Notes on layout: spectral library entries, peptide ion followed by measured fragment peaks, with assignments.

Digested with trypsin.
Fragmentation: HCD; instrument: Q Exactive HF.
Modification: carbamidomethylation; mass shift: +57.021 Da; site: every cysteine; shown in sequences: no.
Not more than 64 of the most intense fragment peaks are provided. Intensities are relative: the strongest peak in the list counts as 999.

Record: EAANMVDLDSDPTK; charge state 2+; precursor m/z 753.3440
110.072: 100 | 116.071: 80 | 120.081: 197 | 129.066: 78 | 129.102: 562 (y1-H2O)
130.087: 124 (y1-NH3) | 136.076: 400 | 141.066: 81 | 147.113: 383 (y1) | 148.112: 201
155.081: 128 | 157.134: 126 | 159.077: 76 | 170.092: 84 | 171.113: 128 (int(PT-CO))
173.092: 275 (a2) | 175.119: 263 | 183.076: 105 (b2-H2O) | 186.087: 348 (int(AN)) | 187.107: 104
199.108: 140 (int(PT)) | 201.087: 293 (b2) | 201.123: 76 (int(DL-CO)) | 213.089: 117 | 217.170: 105
218.097: 81 (int(NM-CO)) | 219.553: 899 | 226.119: 124 | 229.118: 99 (int(DL)) | 230.148: 81 (y2-H2O)
240.098: 117 | 244.130: 164 (a3) | 245.165: 171 | 246.090: 105 (int(NM)) | 248.159: 206 (y2)
251.102: 75 | 254.113: 80 (b3-H2O) | 257.124: 118 (int(AAN)) | 258.145: 98 | 272.126: 85 (b3)
273.158: 94 | 323.135: 134 | 327.202: 143 (y3-H2O) | 341.144: 110 | 345.165: 93
345.213: 999 (y3) | 368.155: 278 (b4-H2O) | 369.141: 151 (b4-NH3) | 460.241: 122 (y4) | 489.302: 107
499.193: 210 (b5-H2O) | 500.190: 83 | 547.274: 350 (y5) | 662.297: 158 (y6) | 709.390: 116
717.891: 102 | 775.379: 233 (y7) | 890.408: 559 (y8) | 989.479: 452 (y9) | 1037.529: 108
1112.465: 98 | 1120.503: 124 (y10) | 1140.633: 111 | 1234.562: 89 (y11)
Est. probability: 0.99